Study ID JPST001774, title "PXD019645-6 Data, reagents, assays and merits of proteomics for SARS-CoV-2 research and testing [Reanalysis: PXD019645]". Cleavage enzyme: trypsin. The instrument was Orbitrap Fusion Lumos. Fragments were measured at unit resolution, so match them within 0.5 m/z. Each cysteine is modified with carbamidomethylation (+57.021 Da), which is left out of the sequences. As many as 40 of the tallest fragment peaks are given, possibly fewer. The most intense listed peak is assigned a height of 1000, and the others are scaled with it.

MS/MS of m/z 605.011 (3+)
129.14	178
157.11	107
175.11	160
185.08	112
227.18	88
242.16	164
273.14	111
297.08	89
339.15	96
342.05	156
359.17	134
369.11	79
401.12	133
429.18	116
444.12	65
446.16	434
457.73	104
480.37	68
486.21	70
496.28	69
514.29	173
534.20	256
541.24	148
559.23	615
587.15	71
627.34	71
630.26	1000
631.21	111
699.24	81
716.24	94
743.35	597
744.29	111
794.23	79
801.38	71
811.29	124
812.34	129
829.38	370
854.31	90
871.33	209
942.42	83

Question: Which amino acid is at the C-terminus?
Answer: Arginine (R)

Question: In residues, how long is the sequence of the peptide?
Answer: Peptide length = 17 residues.

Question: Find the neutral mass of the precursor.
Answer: 1812.011 Da, the result of (m/z minus 1.00728) times 3.

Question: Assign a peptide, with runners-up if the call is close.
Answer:
1. SDIKNGTILQLAISPSR	very strong, 99%

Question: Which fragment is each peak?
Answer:
- 175.11: y1
- 359.17: y3
- 446.16: y4
- 559.23: y5
- 630.26: y6
- 743.35: y7
- 871.33: y8
- 444.12: b4
- 716.24: b7
- 829.38: b8
- 942.42: b9
- 157.11: y1-H2O
- 342.05: y3-NH3
- 429.18: y4-NH3
- 185.08: b2-H2O
- 699.24: b7-NH3
- 812.34: b8-NH3
- 587.15: a6
- 801.38: a8
- 541.24: y5-H2O or b5-NH3
- 631.21: y6 13C
- 744.29: y7 13C

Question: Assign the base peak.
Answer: m/z 630.26 is assigned as y6, that is, the last 6 residues (AISPSR), charge 1+.

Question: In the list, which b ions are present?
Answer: b4, b7, b8 and b9.